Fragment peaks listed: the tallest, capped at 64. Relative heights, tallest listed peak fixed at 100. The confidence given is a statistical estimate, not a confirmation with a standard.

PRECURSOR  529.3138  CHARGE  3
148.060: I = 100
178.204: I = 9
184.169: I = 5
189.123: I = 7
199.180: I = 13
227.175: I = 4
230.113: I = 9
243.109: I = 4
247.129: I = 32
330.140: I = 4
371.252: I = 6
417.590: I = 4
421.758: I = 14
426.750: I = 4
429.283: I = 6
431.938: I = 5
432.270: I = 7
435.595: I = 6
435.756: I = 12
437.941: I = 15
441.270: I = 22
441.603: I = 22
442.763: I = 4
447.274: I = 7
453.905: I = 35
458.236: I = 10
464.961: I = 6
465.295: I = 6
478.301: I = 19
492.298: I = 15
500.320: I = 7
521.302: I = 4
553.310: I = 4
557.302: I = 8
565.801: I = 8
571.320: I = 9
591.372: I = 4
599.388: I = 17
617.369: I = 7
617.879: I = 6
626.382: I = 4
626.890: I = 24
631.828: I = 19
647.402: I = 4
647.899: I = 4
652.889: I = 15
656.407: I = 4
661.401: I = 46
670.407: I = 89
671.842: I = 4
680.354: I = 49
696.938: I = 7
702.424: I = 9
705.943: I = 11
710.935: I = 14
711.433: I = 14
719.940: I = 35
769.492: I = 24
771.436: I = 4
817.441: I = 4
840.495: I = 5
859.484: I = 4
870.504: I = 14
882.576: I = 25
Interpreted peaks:
148.060 → y(1)+
243.109 → internal-GNA
247.129 → y(2)+
330.140 → internal-GNAS
429.283 → b(4)+
500.320 → b(5)+
591.372 → b(12)++
599.388 → b(6)+
617.879 → b(13)-H2O++
626.890 → b(13)++
661.401 → b(14)-H2O++
670.407 → b(14)++
710.935 → b(15)-H2O++
711.433 → b(15)-NH3++
719.940 → b(15)++
769.492 → b(8)+
817.441 → y(8)+
882.576 → b(9)+
Peptide call: ATKKAVAVLKGNASVE, 0.99
Molecular formula: C69H124N20O22
Precursor mass error: -0.2 ppm
Cleavages seen: 9 of 15
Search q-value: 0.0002
Measured neutral mass: 1584.920 Da
Order not fixed by the main ion series: A1-K4, A7-V8, K10-N12

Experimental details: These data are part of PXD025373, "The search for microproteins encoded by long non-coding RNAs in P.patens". The specimen is from Physcomitrium patens. Experimental condition: material: gametophore; extract: endogenous peptides. The peptides were not produced by a protease digestion step. The fragmentation method was HCD, and the measurements were made on Q Exactive HF.